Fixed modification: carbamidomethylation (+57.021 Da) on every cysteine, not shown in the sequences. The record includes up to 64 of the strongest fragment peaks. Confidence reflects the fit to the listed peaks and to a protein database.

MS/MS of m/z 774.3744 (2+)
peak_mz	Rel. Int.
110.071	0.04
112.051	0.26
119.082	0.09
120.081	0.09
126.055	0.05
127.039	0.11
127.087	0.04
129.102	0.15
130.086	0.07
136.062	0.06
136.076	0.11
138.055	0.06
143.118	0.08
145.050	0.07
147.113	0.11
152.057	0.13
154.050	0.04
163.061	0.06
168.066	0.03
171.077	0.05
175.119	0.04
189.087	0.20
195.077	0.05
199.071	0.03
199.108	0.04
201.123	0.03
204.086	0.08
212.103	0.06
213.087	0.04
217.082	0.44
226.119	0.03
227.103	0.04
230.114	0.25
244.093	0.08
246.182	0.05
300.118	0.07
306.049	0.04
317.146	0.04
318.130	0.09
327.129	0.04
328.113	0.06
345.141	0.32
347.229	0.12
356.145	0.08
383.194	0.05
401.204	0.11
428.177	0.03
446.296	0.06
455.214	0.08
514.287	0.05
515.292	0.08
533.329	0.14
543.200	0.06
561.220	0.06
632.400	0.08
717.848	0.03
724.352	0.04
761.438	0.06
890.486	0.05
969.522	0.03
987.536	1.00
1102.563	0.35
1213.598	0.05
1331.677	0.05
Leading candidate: SETQDPEEVSVTVK
Estimated probability: 99%
Mods: none
Error: -1.3 ppm
Explained intensity: 68%
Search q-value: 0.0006
Specificity: one end was not made by the enzyme
Order not fixed by the main ion series: S1-E2
Peak annotations: 129.102 (y(1)-H2O), 130.086 (y(1)-NH3), 147.113 (y(1)), 189.087 (a(2)), 199.071 (b(2)-H2O), 199.108 (PE-CO internal), 201.123 (VT internal), 212.103 (TQ-H2O internal), 213.087 (DP internal), 217.082 (b(2)), 227.103 (PE internal), 230.114 (TQ internal), 244.093 (QD internal), 246.182 (y(2)), 300.118 (b(3)-H2O), 318.130 (b(3)), 327.129 (TQD-H2O internal), 345.141 (TQD internal), 347.229 (y(3)), 356.145 (PEE internal), 428.177 (b(4)-H2O), 446.296 (y(4)), 455.214 (PEEV internal), 533.329 (y(5)), 543.200 (b(5)-H2O), 561.220 (b(5)), 632.400 (y(6)), 761.438 (y(7)), 890.486 (y(8)), 969.522 (y(9)-H2O), 987.536 (y(9)), 1102.563 (y(10)), 1213.598 (y(11)-NH3), 1331.677 (y(12))

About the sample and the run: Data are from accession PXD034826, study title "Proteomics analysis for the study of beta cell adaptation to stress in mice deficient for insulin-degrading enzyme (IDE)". The origin of the sample is Mus musculus. Experimental condition: strain: NOD; material: pancreatic islets. Digestion protease: trypsin. Spectra were acquired on timsTOF. Peaks come from MaxQuant's processed lists, in which most multiply charged fragments are given as 1+.